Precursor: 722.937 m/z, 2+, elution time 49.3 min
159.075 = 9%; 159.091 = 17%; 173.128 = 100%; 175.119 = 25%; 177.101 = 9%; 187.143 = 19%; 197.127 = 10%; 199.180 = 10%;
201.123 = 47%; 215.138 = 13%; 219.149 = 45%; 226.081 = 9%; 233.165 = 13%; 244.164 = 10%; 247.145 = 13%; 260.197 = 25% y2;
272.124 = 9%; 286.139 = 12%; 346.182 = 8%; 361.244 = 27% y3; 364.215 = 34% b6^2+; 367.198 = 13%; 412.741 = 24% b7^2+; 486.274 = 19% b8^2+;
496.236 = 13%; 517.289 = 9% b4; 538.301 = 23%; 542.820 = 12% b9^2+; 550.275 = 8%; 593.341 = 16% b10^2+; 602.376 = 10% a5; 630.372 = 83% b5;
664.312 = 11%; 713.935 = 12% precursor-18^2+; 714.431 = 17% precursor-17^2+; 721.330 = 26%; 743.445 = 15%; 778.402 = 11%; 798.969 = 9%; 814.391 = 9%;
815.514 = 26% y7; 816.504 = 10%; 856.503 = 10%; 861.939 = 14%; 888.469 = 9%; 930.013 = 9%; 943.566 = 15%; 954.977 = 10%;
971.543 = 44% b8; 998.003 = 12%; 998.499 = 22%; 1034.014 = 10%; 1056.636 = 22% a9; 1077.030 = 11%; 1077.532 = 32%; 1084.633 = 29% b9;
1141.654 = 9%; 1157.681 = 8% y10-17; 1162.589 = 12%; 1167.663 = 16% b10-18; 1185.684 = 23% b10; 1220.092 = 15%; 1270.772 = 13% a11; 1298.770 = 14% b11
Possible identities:
* NRFVLPPFLTLK	high
Share of listed intensity explained: 40%

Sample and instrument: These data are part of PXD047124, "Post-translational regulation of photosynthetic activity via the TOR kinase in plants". The sample was sourced from Nicotiana benthamiana. Sample conditions: material: leaf; treatment: AZD-8055 (TOR inhibitor); dose: 10 µM. Protein digestion was performed with trypsin. How were the spectra acquired? On Q Exactive, using HCD.